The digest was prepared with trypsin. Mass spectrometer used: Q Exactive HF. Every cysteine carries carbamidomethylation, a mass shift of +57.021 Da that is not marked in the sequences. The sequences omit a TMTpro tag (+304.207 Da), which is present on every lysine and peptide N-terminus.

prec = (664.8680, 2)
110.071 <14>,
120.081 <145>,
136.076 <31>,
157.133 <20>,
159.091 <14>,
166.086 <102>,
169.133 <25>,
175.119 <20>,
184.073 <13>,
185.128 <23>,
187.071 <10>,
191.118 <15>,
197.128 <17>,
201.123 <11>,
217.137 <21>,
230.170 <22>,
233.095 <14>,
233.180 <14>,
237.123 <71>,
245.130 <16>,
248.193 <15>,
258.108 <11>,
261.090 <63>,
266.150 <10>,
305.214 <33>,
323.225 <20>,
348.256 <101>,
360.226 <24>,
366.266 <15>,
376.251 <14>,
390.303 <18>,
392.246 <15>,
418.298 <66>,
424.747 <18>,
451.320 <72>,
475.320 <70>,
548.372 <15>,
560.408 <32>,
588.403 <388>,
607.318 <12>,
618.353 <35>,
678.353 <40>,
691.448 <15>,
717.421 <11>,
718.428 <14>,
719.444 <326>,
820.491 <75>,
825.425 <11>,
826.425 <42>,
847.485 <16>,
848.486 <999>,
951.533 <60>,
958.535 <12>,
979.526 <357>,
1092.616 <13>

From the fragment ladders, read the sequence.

For precursor m/z 664.8680 and charge 2+: neutral mass 1327.721 Da.

The b series is read from the N-terminus and starts from a proton (1.007):
b1 418.298: +417.291 = L/I with the terminal +304.21
b2 475.320: +57.022 = G
b3 588.403: +113.083 = L/I
b4 719.444: +131.041 = M
b5 848.486: +129.042 = E
b6 979.526: +131.040 = M
b7 1092.616: +113.090 = L/I
From the final b ion to the full peptide (MH+, water subtracted): 218.10 = maybe A + F; order not shown

These steps get as far as LGLMEML[218.10], leaving the gaps open. L = Leu or Ile.

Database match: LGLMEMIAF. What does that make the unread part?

218.10 Da is AF, whose residues add up to 218.106.
The peptide's calculated mass is 1327.720 Da.

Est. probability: 0.99
Assigned peaks: 120.081 imm F; 157.133 int IA-CO; 166.086 y1; 185.128 int IA; 217.137 int LM-CO; 233.095 int ME-CO; 237.123 y2; 245.130 int LM; 261.090 int ME; 305.214 intact tag; 390.303 a1; 418.298 b1; 475.320 b2; 560.408 a3; 588.403 b3; 691.448 a4; 719.444 b4; 820.491 a5; 848.486 b5; 951.533 a6; 979.526 b6; 1092.616 b7